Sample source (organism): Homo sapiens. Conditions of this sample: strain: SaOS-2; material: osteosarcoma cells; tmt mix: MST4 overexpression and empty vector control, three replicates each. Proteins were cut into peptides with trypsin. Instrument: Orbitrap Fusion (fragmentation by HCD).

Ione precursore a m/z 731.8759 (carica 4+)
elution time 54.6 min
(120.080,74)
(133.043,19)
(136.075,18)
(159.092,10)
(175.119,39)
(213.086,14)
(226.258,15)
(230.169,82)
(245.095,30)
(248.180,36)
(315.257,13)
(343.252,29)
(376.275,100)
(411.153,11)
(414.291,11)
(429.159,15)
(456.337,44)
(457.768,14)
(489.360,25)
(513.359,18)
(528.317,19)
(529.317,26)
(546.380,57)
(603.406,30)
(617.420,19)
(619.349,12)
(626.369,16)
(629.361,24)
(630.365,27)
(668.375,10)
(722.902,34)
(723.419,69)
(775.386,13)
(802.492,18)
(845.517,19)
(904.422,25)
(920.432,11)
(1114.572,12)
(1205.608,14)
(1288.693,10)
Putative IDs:
1. [+229.1629]-LIFQNC[+57.0215]AEFNEPDSEVANAGIK[+229.1629] - fairly confident, 90%
Modifications: a TMT 6/10/11-plex tag on the N-terminus, carbamidomethylation on C6 and a TMT 6/10/11-plex tag on K22
Precursor mass error: -1.6 ppm
Matched intensity: 53%
Bond coverage: 10 of 21
Organism: Homo sapiens
Residues the ladder does not order: Q4-N5, C6-E8, F9-V16, A17-N18
Assignments: 120.080 imm(F); 133.043 imm(C(cam)); 213.086 int. PD; 230.169 whole tag; 315.257 a1; 343.252 b1; 376.275 y1; 429.159 int. EPDS; 456.337 b2; 489.360 y2; 546.380 y3; 603.406 b3; 617.420 y4; 802.492 y6; 845.517 b5; 1205.608 b8